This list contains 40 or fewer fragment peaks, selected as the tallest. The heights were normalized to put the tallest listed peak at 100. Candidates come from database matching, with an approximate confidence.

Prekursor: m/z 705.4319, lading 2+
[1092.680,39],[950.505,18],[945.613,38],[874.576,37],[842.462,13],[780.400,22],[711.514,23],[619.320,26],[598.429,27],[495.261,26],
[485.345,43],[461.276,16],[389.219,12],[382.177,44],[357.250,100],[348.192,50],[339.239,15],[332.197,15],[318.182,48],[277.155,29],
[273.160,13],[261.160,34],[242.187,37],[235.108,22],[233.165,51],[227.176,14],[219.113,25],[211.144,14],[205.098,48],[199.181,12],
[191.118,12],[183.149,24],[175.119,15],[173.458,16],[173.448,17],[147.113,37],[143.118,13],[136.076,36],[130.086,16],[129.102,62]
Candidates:
* FGIFAYLLKPIK: firm
Modified residues: none | Chemical formula: C73H112N14O14 | Theoretical neutral mass: 1408.8482 Da | Precursor mass error: +0.7 ppm | Matched intensity: 87% | Backbone bonds with an ion: 9 of 11 | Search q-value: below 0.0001 | Source protein: Sigma-54 interaction domain protein (atoC, D5RBS7) | Residues: 94-105 | Residues whose order the peaks leave open: F1-G2, P10-I11
Peak annotations:
129.10 y1-H2O
130.09 y1-NH3
136.08 immonium Y
147.11 y1
183.15 int. PI-CO
191.12 int. FA-CO
199.18 int. LL-CO
205.10 b2
211.14 int. PI
219.11 int. FA
227.18 int. LL
233.17 int. IF-CO
235.11 int. AY
242.19 y2-H2O
261.16 int. IF
277.16 int. YL
318.18 b3
332.20 int. IFA
339.24 y3-H2O
348.19 int. AYL
357.25 y3
382.18 int. FAY
389.22 int. GIFA
461.28 int. AYLL
485.35 y4
495.26 int. IFAY
598.43 y5
711.51 y6
874.58 y7
945.61 y8
1092.68 y9

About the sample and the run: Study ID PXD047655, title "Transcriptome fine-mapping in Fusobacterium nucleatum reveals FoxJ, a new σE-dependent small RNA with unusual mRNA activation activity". The analysed material came from Fusobacterium nucleatum subsp. nucleatum ATCC 23726. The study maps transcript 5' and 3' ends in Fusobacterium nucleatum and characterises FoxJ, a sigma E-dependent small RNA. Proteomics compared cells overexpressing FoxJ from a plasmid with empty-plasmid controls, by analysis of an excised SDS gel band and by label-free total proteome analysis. Proteins were digested with trypsin. These are HCD spectra acquired on Orbitrap Fusion.